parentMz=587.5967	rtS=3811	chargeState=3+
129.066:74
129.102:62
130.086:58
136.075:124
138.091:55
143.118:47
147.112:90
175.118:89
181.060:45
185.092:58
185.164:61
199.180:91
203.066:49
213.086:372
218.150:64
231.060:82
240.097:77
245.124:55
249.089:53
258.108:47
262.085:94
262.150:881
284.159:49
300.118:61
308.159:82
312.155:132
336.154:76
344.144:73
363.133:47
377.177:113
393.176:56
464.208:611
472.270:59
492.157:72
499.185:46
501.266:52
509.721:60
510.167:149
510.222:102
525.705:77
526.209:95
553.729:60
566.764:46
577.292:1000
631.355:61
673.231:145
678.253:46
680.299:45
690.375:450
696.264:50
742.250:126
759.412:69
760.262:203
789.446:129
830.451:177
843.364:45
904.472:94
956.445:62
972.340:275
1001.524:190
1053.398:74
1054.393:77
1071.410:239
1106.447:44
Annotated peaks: 136.08 -> immonium Y, 175.12 -> y1, 185.09 -> int SP, 203.07 -> int SD, 213.09 -> int PD, 245.12 -> y2-NH3, 249.09 -> int M(ox)T, 262.09 -> b2, 262.15 -> y2, 300.12 -> int SPD, 312.16 -> int PDV, 363.13 -> b3, 377.18 -> y3, 464.21 -> y4, 492.16 -> b4-H2O, 499.19 -> int TM(ox)YS, 501.27 -> y9^2, 510.17 -> b4, 577.29 -> y5, 673.23 -> b5, 690.38 -> y6, 696.26 -> b6-CH4SO, 742.25 -> b6-H2O, 760.26 -> b6, 789.45 -> y7, 904.47 -> y8, 972.34 -> b8, 1001.52 -> y9, 1053.40 -> b9-H2O, 1054.39 -> b9-NH3, 1071.41 -> b9
Best match: NM(ox)TM(ox)YSPDVILSDSR
Posterior probability: 99%
Share of listed intensity explained: 73%
Precursor neutral mass: 1759.768 Da
Order not fixed by the main ion series: N1-M2

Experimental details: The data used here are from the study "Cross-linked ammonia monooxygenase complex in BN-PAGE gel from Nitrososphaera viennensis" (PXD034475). Species of origin: Nitrososphaera viennensis EN76. Membranes from ultracentrifugation, DDM extraction, BN-PAGE; AMO band cut and cross-linked in-gel with DSSO, trypsin digestion; nano-LC (UltiMate 3000 RSLC) on Q Exactive HF-X, with or without FAIMS at CV -40/-55/-70 V. Conditions of this sample: strain: EN76; material: membrane protein complex (ammonia monooxygenase band); treatment: DSSO cross-linking; medium: freshwater medium with ammonium chloride and pyruvate, continuous culture; extract: DDM membrane extract, BN-PAGE band 7. Protease for the digest: trypsin. Fragmentation was done with HCD.